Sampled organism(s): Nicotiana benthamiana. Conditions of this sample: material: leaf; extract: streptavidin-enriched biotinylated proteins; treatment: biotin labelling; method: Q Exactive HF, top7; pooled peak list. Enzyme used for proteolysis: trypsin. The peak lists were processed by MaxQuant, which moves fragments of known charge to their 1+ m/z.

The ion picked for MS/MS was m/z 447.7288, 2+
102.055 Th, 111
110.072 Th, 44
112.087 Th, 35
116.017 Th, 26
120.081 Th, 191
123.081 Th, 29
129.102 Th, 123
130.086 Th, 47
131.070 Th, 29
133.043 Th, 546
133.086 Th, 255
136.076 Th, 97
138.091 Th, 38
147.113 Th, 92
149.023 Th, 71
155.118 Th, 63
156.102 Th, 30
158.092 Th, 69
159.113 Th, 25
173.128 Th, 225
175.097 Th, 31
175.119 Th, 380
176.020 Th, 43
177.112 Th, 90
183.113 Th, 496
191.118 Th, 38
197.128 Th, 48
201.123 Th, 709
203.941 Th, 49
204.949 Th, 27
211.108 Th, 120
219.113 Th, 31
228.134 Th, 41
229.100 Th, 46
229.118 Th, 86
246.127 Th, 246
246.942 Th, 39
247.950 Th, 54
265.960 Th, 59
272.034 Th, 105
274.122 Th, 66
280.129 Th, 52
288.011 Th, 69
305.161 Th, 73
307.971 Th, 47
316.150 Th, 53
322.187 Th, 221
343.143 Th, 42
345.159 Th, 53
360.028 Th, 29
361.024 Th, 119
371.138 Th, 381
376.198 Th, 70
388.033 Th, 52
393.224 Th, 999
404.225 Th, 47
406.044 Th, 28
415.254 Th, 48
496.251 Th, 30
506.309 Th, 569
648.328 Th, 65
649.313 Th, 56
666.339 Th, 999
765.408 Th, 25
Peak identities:
- 102.055: a1
- 112.087: imm R-NH3
- 120.081: imm F
- 133.043: imm C(cam)
- 158.092: y1-NH3
- 175.119: y1
- 191.118: int AF-CO
- 201.123: a2
- 211.108: b2-H2O
- 219.113: int AF
- 229.118: b2
- 246.127: int C[+57.0215]I-CO
- 274.122: int C[+57.0215]I
- 305.161: y2-NH3
- 322.187: y2
- 345.159: int C[+57.0215]IA
- 371.138: b3-H2O
- 376.198: y3-NH3
- 393.224: y3
- 506.309: y4
- 649.313: y5-NH3
- 666.339: y5
- 765.408: y6
Candidate: EVC[+57.0215]IAFR (0.99)
PTMs: carbamidomethylation on C3 | Elemental formula: C39H63N11O11S | Matched intensity: 67% | Cleavages seen: 6 of 6 | Measured neutral mass: 893.443 Da | Order not fixed by the main ion series: none